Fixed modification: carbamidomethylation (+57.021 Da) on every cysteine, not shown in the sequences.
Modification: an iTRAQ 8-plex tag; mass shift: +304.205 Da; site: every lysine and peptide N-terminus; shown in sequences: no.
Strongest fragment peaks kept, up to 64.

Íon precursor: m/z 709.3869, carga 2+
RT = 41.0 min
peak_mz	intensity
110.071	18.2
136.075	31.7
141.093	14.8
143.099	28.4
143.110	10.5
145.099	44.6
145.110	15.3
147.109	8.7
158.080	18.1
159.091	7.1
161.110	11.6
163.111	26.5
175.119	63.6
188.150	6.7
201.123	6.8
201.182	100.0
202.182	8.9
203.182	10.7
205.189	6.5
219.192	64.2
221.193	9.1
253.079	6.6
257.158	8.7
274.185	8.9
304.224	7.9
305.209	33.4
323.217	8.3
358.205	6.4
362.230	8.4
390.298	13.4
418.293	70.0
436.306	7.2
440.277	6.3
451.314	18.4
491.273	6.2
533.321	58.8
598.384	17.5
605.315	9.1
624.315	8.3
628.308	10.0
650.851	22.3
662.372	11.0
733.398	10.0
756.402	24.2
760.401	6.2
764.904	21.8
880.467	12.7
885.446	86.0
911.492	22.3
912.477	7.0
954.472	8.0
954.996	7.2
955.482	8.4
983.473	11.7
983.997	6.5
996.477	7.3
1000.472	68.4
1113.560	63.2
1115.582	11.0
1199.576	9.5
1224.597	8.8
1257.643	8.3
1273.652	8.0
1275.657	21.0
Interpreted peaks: 175.12 (y1) | 274.19 (y2) | 756.40 (y6) | 885.45 (y7) | 1000.47 (y8) | 418.29 (b1) | 533.32 (b2) | 662.37 (b3) | 733.40 (b4) | 880.47 (b5) | 257.16 (y2-NH3) | 358.21 (y3-NH3) | 390.30 (a1) | 136.08 (Imm-Y) | 305.21 (tag ion)
Candidate peptides:
1) LN[+0.9840]EAFYTVR | 99%
Modified residues: deamidation on N2 | Chemical formula: C58[13C]7H100N15[15N]O19 | Calculated monoisotopic mass: 1416.7556 Da | Precursor error: +2.6 ppm | Order taken from the database: Y6-T7

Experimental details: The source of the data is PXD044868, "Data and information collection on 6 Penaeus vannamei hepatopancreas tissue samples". The sample analysed here came from Penaeus vannamei. Conditions of this sample: material: hepatopancreas; treatment: white spot syndrome virus infection; time: 12 h post infection. The proteins underwent trypsin digestion. Recorded on Q Exactive HF.